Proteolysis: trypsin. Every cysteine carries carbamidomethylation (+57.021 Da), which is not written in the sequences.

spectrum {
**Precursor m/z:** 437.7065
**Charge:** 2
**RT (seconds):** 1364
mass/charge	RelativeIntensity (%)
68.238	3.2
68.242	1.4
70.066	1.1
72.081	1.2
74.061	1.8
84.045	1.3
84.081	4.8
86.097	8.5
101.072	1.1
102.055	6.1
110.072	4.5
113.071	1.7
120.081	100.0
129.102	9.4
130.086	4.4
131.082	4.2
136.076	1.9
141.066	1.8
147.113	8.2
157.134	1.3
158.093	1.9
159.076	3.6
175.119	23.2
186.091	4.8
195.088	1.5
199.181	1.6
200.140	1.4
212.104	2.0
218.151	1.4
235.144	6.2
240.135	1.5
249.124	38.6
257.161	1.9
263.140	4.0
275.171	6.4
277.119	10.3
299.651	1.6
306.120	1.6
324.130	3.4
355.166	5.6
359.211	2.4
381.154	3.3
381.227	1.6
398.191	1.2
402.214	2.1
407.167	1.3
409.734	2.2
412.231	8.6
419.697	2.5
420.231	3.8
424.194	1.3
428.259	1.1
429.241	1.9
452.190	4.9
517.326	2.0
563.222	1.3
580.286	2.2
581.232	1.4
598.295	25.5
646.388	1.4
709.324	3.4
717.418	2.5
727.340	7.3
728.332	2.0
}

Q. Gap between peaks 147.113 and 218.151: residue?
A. The spacing of 71.038 matches alanine (A), whose residue mass is 71.037.

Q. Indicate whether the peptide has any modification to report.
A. No modification to report.

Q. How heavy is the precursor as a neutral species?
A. It is 873.398 Da, since (m/z − 1.00728) × 2 gives that value.

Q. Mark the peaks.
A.
147.11,y1 +K
218.15,y2 +A
275.17,y3 +G
412.23,y4 +H
598.30,y6 +GE
299.65,y6++
727.34,y7 +E
277.12,b2 +FE
129.10,y1-H2O
130.09,y1-NH3
200.14,y2-H2O
257.16,y3-H2O
580.29,y6-H2O
709.32,y7-H2O
355.17,y7-H2O++
249.12,a2
195.09,internal-HG
306.12,internal-GEH-H2O
324.13,internal-GEH
381.15,internal-GEHG
84.05,E-H2O immonium
84.08,K-NH3 immonium
102.06,E immonium
110.07,H immonium
120.08,F immonium

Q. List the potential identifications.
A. FEGEHGAK
Probability: 0.99

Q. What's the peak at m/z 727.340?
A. m/z 727.340 is y7: the last 7 residues (EGEHGAK), charge 1+.

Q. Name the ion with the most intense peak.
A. m/z 120.081 corresponds to F immonium, i.e. the immonium ion of phenylalanine.

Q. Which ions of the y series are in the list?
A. y1, y2, y3, y4, y6 and y7.